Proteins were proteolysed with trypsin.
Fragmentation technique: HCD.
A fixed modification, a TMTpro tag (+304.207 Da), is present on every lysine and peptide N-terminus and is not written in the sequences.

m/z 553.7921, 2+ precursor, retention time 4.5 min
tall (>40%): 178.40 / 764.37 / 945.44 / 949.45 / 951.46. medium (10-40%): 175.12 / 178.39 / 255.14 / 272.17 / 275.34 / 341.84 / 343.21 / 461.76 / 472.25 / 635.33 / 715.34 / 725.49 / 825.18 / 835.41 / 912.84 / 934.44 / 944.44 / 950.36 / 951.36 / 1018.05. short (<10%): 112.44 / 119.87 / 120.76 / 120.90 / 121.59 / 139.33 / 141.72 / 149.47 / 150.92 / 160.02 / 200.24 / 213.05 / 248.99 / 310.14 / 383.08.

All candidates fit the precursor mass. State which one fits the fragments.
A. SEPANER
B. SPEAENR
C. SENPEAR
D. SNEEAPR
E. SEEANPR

Candidate D.

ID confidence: 99%
Peak assignments:
* 764.37 = b4
* 255.14 = y2-NH3
* 343.21 = y3
* 835.41 = b5
* 635.33 = b3
* 175.12 = y1
* 272.17 = y2
* 715.34 = y6
* 472.25 = y4